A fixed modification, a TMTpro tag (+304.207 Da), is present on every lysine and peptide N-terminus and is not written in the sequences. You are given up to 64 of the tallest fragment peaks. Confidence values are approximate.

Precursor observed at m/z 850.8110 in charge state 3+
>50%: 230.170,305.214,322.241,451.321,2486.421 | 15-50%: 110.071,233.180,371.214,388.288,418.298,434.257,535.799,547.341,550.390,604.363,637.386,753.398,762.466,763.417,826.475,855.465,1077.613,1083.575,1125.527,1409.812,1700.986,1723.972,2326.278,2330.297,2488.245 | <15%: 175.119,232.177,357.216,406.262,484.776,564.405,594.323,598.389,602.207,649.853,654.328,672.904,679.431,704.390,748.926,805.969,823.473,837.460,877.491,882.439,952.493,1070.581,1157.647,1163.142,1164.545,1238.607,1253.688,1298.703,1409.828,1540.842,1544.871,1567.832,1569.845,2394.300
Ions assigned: intact tag 305.214; a1 406.262; b1 434.257; y1 451.321; b2 547.341; y2 550.390; y3 679.431; b8^2 748.926; y4-64 762.466; b4 763.417; y4 826.475; y5-64 877.491; y7-64 1077.613; b7 1409.812
Leading candidate: ELSEVKDSLDM[+15.9949]EVK
Conf.: 99%
Other candidates: none found
Elemental formula: C92[13C]21H191N19[15N]6O37S; Calculated monoisotopic mass: 2549.4080 Da; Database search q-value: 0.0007; From protein: Endophilin-A1 (Sh3gl2, Q62420); Position in protein: 123-136; Species: Mus musculus; Neutral mass: 2549.411 Da; Order taken from the database: S3-E4, V5-D7, L9-D10

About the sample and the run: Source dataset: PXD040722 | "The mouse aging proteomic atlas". The sample was prepared from Mus musculus. The sample: strain: C57BL/6J; genotype: wild type; mixed in run: ages 6, 15, 24 and 30 months. The proteins underwent trypsin digestion. Measured on Orbitrap Fusion Lumos.